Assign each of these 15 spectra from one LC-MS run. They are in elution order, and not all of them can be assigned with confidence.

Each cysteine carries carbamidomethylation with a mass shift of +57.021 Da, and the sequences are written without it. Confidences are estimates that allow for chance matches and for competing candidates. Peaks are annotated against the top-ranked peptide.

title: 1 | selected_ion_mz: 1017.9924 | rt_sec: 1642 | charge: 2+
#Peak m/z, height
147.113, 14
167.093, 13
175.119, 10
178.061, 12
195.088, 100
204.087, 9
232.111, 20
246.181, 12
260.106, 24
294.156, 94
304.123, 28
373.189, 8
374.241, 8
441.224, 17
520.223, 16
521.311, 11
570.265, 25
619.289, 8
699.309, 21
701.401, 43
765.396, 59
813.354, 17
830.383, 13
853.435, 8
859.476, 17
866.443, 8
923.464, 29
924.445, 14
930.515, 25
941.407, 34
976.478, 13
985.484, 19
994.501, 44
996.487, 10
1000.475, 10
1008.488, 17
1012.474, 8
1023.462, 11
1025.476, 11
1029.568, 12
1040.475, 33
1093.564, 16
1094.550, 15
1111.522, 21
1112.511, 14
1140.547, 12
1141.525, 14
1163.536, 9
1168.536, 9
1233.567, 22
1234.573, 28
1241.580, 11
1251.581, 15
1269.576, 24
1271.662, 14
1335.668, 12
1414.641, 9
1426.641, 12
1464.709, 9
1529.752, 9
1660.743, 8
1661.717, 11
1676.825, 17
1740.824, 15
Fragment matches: b_2 195.088 | b_3 294.156 | y_6 765.396 | y_9 994.501 | y_6-CH4SO 701.401 | b_8 941.407 | b_9 1040.475 | y_8 923.464 | b_5 570.265 | b_12 1269.576 | b_10 1111.522 | b_6 699.309 | precursor-H2O^2 1008.488 | b_7 813.354 | y_15-CH4SO 1676.825 | b_4 441.224 | internal-PM(ox)FQ 520.223 | y_10 1093.564 | y_15 1740.824 | b_12-H2O 1251.581 | y_1 147.113 | a_2 167.093 | y_2 246.181 | a_11 1140.547 | y_12 1335.668 | y_10-CH4SO 1029.568 | b_9-NH3 1023.462 | y_4 521.311 | y_13 1464.709 | b_11 1168.536 | y_14-CH4SO 1529.752 | internal-PM(ox)FQV 619.289 | b_15 1660.743 | y_7 866.443 | y_3 374.241
Suggested sequence: GHVFEENQVAGTPM(ox)FQVK at M+1
Estimated confidence: 95%
Other contenders: none in contention

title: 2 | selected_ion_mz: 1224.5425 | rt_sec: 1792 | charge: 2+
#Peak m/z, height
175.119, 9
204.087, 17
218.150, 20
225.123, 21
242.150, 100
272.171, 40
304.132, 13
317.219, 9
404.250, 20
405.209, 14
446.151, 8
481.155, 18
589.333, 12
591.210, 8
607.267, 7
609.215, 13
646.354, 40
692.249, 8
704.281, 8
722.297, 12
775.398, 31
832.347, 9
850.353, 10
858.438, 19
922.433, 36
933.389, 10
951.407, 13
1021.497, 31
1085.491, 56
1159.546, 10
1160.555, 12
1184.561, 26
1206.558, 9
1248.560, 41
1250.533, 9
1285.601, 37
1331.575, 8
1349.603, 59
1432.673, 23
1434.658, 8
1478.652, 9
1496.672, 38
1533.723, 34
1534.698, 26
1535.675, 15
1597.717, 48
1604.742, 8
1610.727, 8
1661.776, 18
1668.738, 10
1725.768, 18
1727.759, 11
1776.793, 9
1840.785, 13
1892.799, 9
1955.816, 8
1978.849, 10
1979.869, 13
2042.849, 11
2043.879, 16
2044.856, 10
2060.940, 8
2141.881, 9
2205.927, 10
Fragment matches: b_2 242.150 | y_12 1349.603 | y_14 1597.717 | y_13 1496.672 | y_12-CH4SO 1285.601 | y_14-CH4SO 1533.723 | y_13-CH4SO 1432.673 | b_2-NH3 225.123 | y_2 218.150 | y_4 404.250 | y_16-CH4SO 1661.776 | y_16 1725.768 | internal-YSDD 481.155 | b_3 405.209 | b_9 951.407 | y_17 1840.785 | y_6 589.333 | b_6 722.297 | y_19 2042.849 | b_9-H2O 933.389 | y_20 2205.927 | y_15 1668.738 | b_8 850.353 | b_8-H2O 832.347 | y_13-H2O 1478.652 | y_3 317.219 | y_17-CH4SO 1776.793 | b_6-H2O 704.281 | y_12-H2O 1331.575 | y_18 1955.816 | b_5 607.267
Suggested sequence: LQYSDDGATFSYYM(ox)EAGQSVAK at M+1
Estimated confidence: 99%
Other contenders: none in contention

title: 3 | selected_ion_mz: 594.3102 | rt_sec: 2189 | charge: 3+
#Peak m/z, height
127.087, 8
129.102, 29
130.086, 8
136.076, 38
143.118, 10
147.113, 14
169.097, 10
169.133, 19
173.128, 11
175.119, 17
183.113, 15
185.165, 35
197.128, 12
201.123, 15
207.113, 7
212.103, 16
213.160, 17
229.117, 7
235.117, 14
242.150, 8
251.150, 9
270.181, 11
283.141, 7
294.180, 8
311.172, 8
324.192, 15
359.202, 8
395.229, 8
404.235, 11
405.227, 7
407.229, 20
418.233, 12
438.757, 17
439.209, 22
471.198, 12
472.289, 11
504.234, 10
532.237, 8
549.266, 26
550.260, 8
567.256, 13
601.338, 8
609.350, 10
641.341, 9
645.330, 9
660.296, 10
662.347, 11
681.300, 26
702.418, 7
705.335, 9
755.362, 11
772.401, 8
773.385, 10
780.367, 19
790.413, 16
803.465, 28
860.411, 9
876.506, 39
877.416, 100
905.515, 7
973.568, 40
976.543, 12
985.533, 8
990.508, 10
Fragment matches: y_7 877.416 | imm. Y 136.076 | y_1-H2O 129.102 | y_5 681.300 | b_5 549.266 | y_7^2 439.209 | y_3 407.229 | y_6 780.367 | b_7 790.413 | y_1 147.113 | y_4 567.256 | internal-PVNC 471.198 | b_6 662.347 | y_8 990.508 | b_7-NH3 773.385 | a_2 143.118 | b_6-NH3 645.330 | y_1-NH3 130.086 | internal-PVN 311.172 | b_5-NH3 532.237 | b_7-H2O 772.401
Suggested sequence: LGTNYLQLPVNCPYK at M+1
Estimated confidence: 99%
Other contenders: none in contention

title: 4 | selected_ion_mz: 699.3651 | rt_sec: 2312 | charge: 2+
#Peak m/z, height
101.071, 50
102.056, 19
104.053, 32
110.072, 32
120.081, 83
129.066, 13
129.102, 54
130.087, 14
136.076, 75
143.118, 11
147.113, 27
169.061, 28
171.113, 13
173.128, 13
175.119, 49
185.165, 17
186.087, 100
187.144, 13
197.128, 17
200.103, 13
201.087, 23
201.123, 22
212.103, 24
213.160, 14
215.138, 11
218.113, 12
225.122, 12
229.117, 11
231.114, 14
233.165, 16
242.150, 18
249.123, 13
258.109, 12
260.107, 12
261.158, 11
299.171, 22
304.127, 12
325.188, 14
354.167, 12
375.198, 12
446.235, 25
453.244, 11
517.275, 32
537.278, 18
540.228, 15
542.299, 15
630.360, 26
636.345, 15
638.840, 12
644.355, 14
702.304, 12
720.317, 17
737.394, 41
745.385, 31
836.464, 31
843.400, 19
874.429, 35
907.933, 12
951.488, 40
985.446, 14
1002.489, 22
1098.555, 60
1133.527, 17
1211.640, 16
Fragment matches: b_2 186.087 | imm. F 120.081 | y_9 1098.555 | imm. Q 101.071 | y_1 175.119 | y_6 737.394 | y_8 951.488 | y_7 836.464 | b_2-NH3 169.061 | b_4 446.235 | b_3 299.171 | y_4 537.278 | y_10 1211.640 | y_5 636.345
Suggested sequence: GQIFDVTVTFNR at M+1
Estimated confidence: 99%
Other contenders: none in contention

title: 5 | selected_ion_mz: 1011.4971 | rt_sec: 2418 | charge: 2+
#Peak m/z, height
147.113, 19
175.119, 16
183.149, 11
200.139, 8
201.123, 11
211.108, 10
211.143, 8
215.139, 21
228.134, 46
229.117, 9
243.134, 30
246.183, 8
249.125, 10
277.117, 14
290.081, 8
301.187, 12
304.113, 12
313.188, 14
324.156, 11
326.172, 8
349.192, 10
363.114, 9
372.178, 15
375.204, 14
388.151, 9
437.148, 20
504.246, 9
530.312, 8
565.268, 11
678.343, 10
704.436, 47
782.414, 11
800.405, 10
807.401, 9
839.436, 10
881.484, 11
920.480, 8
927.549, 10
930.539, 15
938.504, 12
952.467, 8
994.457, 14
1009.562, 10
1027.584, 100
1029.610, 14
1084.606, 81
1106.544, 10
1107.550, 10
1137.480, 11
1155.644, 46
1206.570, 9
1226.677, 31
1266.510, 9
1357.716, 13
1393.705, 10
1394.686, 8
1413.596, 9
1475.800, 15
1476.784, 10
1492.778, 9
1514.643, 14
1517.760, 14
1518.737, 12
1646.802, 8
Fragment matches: y_9 1027.584 | y_10 1084.606 | y_6 704.436 | b_2 228.134 | y_11 1155.644 | y_12 1226.677 | internal-FEC 437.148 | y_1 147.113 | y_8 930.539 | b_3 375.204 | internal-FE 277.117 | y_14 1517.760 | y_13 1357.716 | internal-PPE 324.156 | b_2-NH3 211.108 | internal-TF 249.125 | y_9-H2O 1009.562 | internal-CMA 363.114 | b_4 504.246 | y_2 246.183 | y_17-H2O^2 952.467 | internal-EC 290.081 | a_2 200.139 | y_15 1646.802
Suggested sequence: VQFECMAAGPPEPTFLVK at M+1
Estimated confidence: 99%
Other contenders: none in contention

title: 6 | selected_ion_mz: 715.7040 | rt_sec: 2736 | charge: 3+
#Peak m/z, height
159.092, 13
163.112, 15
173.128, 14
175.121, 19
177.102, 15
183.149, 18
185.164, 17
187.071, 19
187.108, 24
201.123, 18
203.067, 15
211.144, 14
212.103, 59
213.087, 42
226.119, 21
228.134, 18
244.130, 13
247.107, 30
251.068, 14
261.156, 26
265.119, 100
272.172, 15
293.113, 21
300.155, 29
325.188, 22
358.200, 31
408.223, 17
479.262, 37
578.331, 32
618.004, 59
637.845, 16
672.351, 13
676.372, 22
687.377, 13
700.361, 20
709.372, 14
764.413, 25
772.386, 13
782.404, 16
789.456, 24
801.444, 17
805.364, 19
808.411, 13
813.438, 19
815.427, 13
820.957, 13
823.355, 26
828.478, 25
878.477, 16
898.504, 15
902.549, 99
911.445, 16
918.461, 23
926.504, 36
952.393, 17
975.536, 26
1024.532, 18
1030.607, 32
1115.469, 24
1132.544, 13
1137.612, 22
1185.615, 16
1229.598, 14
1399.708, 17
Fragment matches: a_2 265.119 | y_16^3 618.004 | y_4 479.262 | y_16^2 926.504 | y_5 578.331 | y_6^2 358.200 | y_2 261.156 | y_13^2 764.413 | y_7 828.478 | internal-PNI 325.188 | b_2 293.113 | y_12^2 700.361 | y_3 408.223 | y_12 1399.708 | y_10 1185.615 | precursor-H2O^3 709.372 | y_2-NH3 244.130 | y_14^2 820.957
Suggested sequence: EYPNIKDVDELLHVAFNK at M+1
Estimated confidence: 98%
Other contenders: none in contention

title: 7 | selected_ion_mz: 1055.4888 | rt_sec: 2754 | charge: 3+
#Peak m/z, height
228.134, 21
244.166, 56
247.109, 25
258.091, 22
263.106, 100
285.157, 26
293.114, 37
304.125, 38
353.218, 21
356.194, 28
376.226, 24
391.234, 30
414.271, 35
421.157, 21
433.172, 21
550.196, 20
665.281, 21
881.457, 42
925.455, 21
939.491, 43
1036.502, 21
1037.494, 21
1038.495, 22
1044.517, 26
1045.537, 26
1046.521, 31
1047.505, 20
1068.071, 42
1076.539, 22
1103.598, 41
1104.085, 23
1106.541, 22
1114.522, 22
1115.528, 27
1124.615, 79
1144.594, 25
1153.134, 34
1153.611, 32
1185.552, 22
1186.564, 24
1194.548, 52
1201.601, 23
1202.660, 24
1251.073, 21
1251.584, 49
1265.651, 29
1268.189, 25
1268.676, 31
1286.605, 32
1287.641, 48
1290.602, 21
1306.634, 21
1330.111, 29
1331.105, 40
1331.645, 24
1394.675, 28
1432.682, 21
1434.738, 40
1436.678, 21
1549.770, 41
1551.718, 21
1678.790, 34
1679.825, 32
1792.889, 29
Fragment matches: y_9 1124.615 | y_2 244.166 | y_18^2 1194.548 | y_19^2 isotope 1251.584 | y_12 1549.770 | y_11 1434.738 | y_13 1678.790 | y_20^2 1286.605 | y_3 391.234 | y_21^2 1330.111 | b_3 376.226 | y_17^2 1114.522 | y_18-H2O^2 1185.552 | y_19^2 1251.073
Suggested sequence: VLYESAICCEFLEDFYPEKEHLFPK at M+1
Estimated confidence: 90%
Other contenders: none in contention

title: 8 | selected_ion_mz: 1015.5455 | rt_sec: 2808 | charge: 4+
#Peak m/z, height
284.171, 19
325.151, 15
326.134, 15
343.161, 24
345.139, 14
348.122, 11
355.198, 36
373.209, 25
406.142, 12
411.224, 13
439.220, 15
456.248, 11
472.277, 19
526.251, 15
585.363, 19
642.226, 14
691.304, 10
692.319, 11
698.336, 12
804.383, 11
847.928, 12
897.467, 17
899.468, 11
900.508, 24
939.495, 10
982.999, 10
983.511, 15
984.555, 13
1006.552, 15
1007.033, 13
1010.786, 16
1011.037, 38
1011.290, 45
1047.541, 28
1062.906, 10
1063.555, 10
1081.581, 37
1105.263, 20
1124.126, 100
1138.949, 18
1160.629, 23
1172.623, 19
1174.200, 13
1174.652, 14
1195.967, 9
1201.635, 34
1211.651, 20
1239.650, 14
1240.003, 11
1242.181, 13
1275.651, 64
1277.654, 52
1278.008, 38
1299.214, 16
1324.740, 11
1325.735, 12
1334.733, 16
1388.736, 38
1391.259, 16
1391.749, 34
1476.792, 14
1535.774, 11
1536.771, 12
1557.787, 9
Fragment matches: y_21^2 1124.126 | b_13 1277.654 | precursor-NH3^4 isotope 1011.290 | precursor-NH3^4 1011.037 | y_31^3 1081.581 | y_26^2 isotope 1391.749 | y_35^3 1201.635 | b_3 343.161 | y_32^3 1105.263 | y_2 284.171 | y_34^3 1172.623 | y_33^3 1138.949 | b_18-H2O^2 897.467 | y_26^2 1391.259 | y_25^2 1334.733 | precursor-H2O^4 1010.786 | y_24^2 1299.214 | b_3-NH3 326.134 | b_4-NH3 439.220 | b_3-H2O 325.151 | b_5-NH3 526.251 | y_14-H2O 1476.792 | y_28^3 984.555 | y_23^2 1242.181 | y_25-H2O^2 1325.735 | y_6 698.336 | b_17-H2O^2 847.928 | b_4 456.248 | b_16-H2O 1557.787
Suggested sequence: QVDLSTTAGSFGILANHVPTLATLRPGLLTVTDEEGVHK at M+1
Estimated confidence: 90%
Other contenders: none in contention

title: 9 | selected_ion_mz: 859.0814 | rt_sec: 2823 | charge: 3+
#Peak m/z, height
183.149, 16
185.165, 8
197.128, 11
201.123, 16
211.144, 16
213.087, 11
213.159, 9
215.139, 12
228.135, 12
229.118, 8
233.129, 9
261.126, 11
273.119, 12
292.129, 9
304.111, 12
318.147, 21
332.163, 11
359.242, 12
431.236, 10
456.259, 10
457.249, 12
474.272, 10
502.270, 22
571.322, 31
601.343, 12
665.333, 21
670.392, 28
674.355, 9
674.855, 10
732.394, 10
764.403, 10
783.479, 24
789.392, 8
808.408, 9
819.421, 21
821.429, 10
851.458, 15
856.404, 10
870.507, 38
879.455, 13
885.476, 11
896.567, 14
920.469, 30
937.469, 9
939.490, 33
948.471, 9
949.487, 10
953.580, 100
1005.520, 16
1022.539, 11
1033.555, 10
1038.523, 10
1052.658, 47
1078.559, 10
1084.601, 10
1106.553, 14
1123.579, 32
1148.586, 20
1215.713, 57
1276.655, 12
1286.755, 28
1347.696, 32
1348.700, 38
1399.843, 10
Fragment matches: y_11 isotope 1348.700 | y_11 1347.696 | y_8-NH3 1005.520 | y_3 457.249 | b_3 273.119 | y_7 885.476 | y_8 1022.539 | y_11^2 isotope 674.855 | y_16^2 948.471 | y_11^2 674.355
Suggested sequence: GSQYQIGENTFPDLHSIIDFYK at M+3
Estimated confidence: 35%
Other contenders: GSQYQ(deam)IGENTFPDLHSIIDFYK at M+2 (prob. 20%); GSQYQIGEN(deam)TFPDLHSIIDFYK at M+2 (prob. 20%)
Deamidation and a 13C precursor both add about 1 Da.

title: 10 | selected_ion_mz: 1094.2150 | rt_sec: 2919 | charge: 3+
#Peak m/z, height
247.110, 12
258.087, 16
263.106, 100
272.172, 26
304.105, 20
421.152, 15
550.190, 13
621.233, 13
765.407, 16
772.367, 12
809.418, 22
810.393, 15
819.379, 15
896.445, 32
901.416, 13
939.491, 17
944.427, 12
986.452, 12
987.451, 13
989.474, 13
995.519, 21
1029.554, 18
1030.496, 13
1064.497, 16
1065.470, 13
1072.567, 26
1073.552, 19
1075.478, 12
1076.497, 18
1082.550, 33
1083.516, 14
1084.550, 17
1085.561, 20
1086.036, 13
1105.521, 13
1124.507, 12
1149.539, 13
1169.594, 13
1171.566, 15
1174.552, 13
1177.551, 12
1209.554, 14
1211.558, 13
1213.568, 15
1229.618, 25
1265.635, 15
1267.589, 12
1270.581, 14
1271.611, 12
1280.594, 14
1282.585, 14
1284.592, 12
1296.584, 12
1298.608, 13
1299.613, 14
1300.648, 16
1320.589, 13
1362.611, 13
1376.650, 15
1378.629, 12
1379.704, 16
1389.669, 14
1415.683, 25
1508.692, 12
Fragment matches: y_10 1082.550 | y_8 896.445 | y_11 1229.618 | y_13 1415.683 | y_7 809.418 | y_9 995.519 | y_12 1300.648
Suggested sequence: TLHVSNIPDTATEEELIDAFSVSGTVTEFR at M+2
Estimated confidence: 90%
Other contenders: none in contention

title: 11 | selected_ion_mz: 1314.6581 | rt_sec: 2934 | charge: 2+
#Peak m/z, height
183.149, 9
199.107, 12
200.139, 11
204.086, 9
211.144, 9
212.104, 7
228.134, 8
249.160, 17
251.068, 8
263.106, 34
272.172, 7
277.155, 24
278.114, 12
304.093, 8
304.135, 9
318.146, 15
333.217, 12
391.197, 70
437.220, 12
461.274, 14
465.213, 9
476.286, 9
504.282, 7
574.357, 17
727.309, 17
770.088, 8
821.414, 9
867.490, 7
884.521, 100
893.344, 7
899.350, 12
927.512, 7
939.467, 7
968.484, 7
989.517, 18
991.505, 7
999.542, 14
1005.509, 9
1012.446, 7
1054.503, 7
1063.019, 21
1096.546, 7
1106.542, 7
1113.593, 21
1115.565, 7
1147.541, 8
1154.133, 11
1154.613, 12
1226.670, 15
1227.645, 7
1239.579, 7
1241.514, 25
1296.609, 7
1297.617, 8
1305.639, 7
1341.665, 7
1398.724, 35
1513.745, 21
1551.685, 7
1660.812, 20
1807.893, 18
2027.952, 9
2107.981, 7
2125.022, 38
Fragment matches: y_8 884.521 | b_3 391.197 | y_19 2125.022 | y_13 1398.724 | internal-YL 277.155 | y_19^2 1063.019 | y_10 1113.593 | y_14 1513.745 | y_15 1660.812 | y_16 1807.893 | internal-PGYFFD 727.309 | internal-YL-CO 249.160 | y_5 574.357 | y_11 1226.670 | internal-PGY 318.146 | y_9 999.542 | y_4 461.274 | internal-NY 278.114 | y_3 333.217 | a_2 200.139 | y_18 2027.952 | internal-LP 211.144 | internal-LP-CO 183.149 | b_7 821.414 | internal-PGYF 465.213 | a_4 476.286 | b_2 228.134 | precursor-H2O^2 1305.639 | y_19-NH3^2 1054.503 | y_19-NH3 2107.981 | b_8 968.484 | internal-PN 212.104 | y_8-NH3 867.490 | b_4 504.282 | y_10-NH3 1096.546 | b_9 1115.565
Suggested sequence: LNYLPGYFFDGDINDPNVLQSVK
Estimated confidence: 75%
Other contenders: none in contention

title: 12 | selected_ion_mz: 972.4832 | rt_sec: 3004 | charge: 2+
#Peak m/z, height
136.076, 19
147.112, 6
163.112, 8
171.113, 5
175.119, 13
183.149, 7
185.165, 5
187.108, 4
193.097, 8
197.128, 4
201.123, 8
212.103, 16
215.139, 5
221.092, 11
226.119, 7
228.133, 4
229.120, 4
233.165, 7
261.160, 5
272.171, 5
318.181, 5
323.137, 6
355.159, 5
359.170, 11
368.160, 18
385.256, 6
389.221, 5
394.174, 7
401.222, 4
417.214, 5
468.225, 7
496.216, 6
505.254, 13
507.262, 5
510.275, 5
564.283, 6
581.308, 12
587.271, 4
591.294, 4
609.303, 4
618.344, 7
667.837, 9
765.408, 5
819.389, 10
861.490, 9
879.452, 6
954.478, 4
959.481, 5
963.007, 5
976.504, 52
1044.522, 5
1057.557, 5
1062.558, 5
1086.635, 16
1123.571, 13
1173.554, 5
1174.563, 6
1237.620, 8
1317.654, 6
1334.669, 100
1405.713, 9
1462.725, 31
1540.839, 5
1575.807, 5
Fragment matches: y_11 1334.669 | y_8 976.504 | y_13 1462.725 | imm. Y 136.076 | b_3 368.160 | internal-PN 212.103 | y_4 505.254 | y_1 175.119 | y_9 1123.571 | a_6 581.308 | b_2 221.092 | internal-PNF 359.170 | y_12 1405.713 | y_11^2 667.837 | y_10 1237.620 | a_2 193.097 | internal-FL-CO 233.165 | y_5 618.344 | internal-GAP 226.119 | y_7 879.452 | y_11-NH3 1317.654 | internal-FLG 318.181 | internal-FLGA 389.221 | y_14 1575.807 | y_8-NH3 959.481 | y_6 765.408 | internal-LG 171.113 | internal-FL 261.160 | b_6 609.303 | b_6-H2O 591.294
Suggested sequence: GYFLGAPNFPNFIGCIR at M+1
Estimated confidence: 99%
Other contenders: none in contention

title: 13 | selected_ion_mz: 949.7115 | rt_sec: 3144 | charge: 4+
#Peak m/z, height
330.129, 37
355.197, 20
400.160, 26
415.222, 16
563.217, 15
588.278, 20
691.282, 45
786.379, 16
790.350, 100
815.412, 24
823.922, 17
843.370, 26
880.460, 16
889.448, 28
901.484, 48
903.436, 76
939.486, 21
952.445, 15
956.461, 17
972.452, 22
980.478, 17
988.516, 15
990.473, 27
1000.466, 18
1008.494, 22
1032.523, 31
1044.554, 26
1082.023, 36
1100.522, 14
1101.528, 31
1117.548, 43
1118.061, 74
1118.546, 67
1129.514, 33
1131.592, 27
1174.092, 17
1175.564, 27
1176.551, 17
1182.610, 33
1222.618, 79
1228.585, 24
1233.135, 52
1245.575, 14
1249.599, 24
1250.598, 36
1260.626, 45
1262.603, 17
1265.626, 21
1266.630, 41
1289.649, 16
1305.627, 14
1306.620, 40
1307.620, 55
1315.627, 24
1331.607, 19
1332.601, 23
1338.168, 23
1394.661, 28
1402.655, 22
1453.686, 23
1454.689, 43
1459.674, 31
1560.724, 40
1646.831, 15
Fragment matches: b_6 790.350 | y_20^2 1222.618 | b_7 903.436 | b_9 1118.546 | b_5 691.282 | y_18^2 1117.548 | y_10 isotope 1266.630 | y_17^2 1082.023 | b_9-H2O isotope 1101.528 | y_11 1394.661 | y_7 889.448 | b_8 990.473 | b_10 1175.564 | b_3 400.160 | y_20^3 815.412 | y_23^2 1338.168 | b_12-NH3 1332.601 | b_8-H2O 972.452 | y_16^2 1008.494 | y_10 1265.626 | b_10^2 588.278 | y_3-H2O 355.197 | b_12-H2O 1331.607 | y_19^2 1174.092 | b_11 1262.603 | b_4 563.217 | y_8 988.516 | b_9-H2O 1100.522 | b_11-NH3 1245.575
Suggested sequence: DFHYQVLSQGSSPLAFLEEHIENYVECVKEPK at M+3
Estimated confidence: 99%
Other contenders: none in contention

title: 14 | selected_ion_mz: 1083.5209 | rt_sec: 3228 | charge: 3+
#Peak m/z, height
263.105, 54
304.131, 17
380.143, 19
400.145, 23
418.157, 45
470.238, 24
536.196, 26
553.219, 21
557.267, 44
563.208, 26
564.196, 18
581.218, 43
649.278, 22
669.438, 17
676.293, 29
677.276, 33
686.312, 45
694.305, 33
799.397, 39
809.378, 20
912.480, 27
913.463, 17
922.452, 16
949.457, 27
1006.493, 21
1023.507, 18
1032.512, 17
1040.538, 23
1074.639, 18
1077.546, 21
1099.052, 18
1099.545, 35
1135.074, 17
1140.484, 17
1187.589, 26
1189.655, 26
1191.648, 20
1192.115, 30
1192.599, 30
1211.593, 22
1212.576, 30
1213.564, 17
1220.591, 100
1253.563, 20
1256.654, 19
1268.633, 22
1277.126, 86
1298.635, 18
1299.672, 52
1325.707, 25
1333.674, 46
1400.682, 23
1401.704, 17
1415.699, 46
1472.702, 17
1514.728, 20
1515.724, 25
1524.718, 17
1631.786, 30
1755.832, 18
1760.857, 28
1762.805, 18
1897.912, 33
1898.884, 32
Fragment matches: y_22^2 1220.591 | y_23^2 1277.126 | y_24^2 1333.674 | y_12 1415.699 | b_4 418.157 | y_6 686.312 | y_5 557.267 | b_5 581.218 | y_7 799.397 | y_19^2 isotope 1099.545 | b_6 694.305 | b_6-NH3 677.276 | y_16 1897.912 | y_14 1631.786 | b_6-H2O 676.293 | y_15 1760.857 | y_16^2 949.457 | y_8 912.480 | y_10 1187.589 | b_5-H2O 563.208 | y_4 470.238 | y_9 1040.538 | b_4-H2O 400.145 | y_22-H2O^2 1211.593 | y_23-NH3^2 1268.633 | y_27-NH3^2 1514.728 | internal-TDY 380.143 | y_9-NH3 1023.507 | b_5-NH3 564.196 | y_19^2 1099.052 | y_26^2 1472.702
Suggested sequence: SNTDYIIGADSVLHESEDLFQLIESHEGK at M+2
Estimated confidence: 99%
Other contenders: none in contention

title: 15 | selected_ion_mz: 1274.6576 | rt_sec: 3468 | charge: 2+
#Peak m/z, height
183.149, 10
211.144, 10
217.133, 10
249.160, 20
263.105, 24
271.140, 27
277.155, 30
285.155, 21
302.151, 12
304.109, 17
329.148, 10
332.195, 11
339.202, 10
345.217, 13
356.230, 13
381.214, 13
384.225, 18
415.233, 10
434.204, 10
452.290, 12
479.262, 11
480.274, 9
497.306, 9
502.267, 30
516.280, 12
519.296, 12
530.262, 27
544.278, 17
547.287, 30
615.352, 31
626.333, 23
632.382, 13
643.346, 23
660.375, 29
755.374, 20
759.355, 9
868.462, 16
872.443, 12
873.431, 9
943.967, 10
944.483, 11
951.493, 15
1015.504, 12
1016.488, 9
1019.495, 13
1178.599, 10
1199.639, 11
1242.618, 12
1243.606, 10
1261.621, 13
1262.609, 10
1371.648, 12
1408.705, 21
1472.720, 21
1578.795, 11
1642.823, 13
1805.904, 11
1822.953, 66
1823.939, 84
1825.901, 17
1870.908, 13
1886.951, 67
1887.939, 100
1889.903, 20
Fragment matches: y_16 isotope 1887.939 | y_16 1886.951 | y_16-CH4SO 1822.953 | b_5 547.287 | b_2 277.155 | b_6 660.375 | b_5-NH3 530.262 | internal-VGN 271.140 | y_5 626.333 | b_6-NH3 643.346 | internal-GNI 285.155 | y_12 1472.720 | y_6 755.374 | a_2 249.160 | internal-VGNI 384.225 | y_7 868.462 | y_8-CH4SO 951.493 | a_6 632.382 | y_14 1642.823 | a_5 519.296 | y_11 1371.648 | y_8 1015.504 | internal-PFG 302.151 | y_10 1242.618 | b_9-NH3 944.483 | y_3 332.195 | y_4 479.262 | b_4-H2O 415.233 | y_16^2 943.967 | internal-YVGN 434.204
Suggested sequence: LYVGNIPFGITENLM(ox)IEFFNAK at M+2
Estimated confidence: 99%
Other contenders: none in contention

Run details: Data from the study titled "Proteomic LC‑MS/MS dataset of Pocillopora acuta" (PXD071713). The origin of the sample is Pocillopora acuta. The study asks which coral proteins change at the onset of metamorphosis, from swimming planula to the metamorphosis-committed settler (stage 4). Pools of larvae from distinct brooding Pocillopora acuta parent colonies were sampled at both stages to consider maternal carry-over effects. Sample conditions: material: whole larvae (pool of 10); time: stage 4 settler. Digest: trypsin. The peptide ions were fragmented by HCD; the mass spectrometer was Q Exactive HF.